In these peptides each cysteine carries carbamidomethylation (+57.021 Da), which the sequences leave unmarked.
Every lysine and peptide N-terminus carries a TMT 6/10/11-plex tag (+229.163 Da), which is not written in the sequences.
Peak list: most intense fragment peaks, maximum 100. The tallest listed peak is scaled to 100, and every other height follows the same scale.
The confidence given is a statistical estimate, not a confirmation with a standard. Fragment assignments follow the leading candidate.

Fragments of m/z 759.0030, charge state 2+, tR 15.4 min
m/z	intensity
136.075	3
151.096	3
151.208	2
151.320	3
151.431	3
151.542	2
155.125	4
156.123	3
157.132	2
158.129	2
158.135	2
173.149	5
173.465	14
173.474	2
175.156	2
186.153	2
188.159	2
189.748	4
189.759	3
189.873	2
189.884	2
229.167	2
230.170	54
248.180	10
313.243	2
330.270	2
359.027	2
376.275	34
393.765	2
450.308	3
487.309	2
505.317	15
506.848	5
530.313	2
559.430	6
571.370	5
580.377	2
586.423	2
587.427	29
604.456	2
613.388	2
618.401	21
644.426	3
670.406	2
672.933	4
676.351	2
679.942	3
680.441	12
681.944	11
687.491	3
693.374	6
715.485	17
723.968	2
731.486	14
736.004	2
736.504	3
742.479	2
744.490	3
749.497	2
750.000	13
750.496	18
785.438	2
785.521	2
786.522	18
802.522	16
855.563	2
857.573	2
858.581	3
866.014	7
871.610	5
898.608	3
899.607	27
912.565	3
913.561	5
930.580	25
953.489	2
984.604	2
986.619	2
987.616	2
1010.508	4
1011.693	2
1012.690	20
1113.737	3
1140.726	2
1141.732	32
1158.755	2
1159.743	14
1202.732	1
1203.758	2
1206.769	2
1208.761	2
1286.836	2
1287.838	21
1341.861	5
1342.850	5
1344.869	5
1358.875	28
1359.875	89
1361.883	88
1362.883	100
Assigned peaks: 230.170: tag ion, 376.275: y1, 450.308: b4²⁺, 487.309: y2-H2O, 505.317: y2, 506.848: b5²⁺, 559.430: a1, 571.370: b6²⁺, 587.427: b1, 618.401: y3, 687.491: a2, 715.485: b2, 731.486: y4, 750.000: precursor-H2O²⁺, 750.496: precursor-NH3²⁺, 786.522: b3, 802.522: y5, 871.610: a4, 899.607: b4, 912.565: y6-H2O, 913.561: y6-NH3, 930.580: y6, 1012.690: b5, 1113.737: a6, 1141.732: b6
Top hit: KQAILEK [firm]
Mods: only the fixed ones | Monoisotopic mass: 1515.9957 Da | Mass error: -2.8 ppm | Intensity explained: 42% | Bonds covered: 6 of 6 | Neutral mass: 1515.991 Da | Order not shown by the fragments: none

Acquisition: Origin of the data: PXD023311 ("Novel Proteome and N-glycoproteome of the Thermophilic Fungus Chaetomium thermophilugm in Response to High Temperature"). Source organism: Thermochaetoides thermophila. Sample details: strain: CGMCC 3.17990; material: mycelium; medium: CCM medium; time: 3 days growth; temperature: 30, 50 and 55 °C mixed in one TMT set; fraction: 18. Digest: trypsin. These are HCD spectra acquired on Q Exactive Plus.